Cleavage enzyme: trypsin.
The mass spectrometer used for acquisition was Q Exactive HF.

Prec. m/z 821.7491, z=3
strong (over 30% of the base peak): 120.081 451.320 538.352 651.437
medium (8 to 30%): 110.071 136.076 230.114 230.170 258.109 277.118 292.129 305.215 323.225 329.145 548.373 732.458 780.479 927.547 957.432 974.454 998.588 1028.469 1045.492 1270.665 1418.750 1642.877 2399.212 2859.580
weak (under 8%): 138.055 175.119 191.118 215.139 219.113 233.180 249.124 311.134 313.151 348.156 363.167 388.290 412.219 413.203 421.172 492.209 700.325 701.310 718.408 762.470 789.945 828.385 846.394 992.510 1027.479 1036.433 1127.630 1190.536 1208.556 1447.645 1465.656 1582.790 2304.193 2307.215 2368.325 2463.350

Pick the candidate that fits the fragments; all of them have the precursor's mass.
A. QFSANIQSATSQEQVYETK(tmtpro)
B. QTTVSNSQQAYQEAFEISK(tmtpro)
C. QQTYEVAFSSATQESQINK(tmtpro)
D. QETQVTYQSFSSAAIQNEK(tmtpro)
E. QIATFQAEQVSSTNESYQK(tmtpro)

It is B, QTTVSNSQQAYQEAFEISK(tmtpro).

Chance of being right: 99%
Ion assignments: 538.352 y2; 651.437 y3; 451.320 y1; 120.081 immonium F; 780.479 y4; 136.076 immonium Y; 1045.492 b10; 927.547 y5; 1028.469 b10-NH3; 258.109 QE internal; 277.118 FE internal; 974.454 b9; 292.129 YQ internal; 305.215 tag ion; 230.114 b2; 329.145 QEA internal; 998.588 y6; 1418.750 y9; 957.432 b9-NH3; 1190.536 b11-H2O; 1208.556 b11; 421.172 YQE internal; 1465.656 b13; 1447.645 b13-H2O; 1027.479 b10-H2O; 846.394 b8; 412.219 b4-H2O; 762.470 y4-H2O; 313.151 b3-H2O; 249.124 FE-CO internal; 191.118 AF-CO internal; 1127.630 y7; 219.113 AF internal; 413.203 b4-NH3; 348.156 EAF internal; 701.310 b7-NH3; 363.167 QAY internal; 492.209 AYQE internal; 828.385 b8-H2O; 700.325 b7-H2O; 311.134 QEA-H2O internal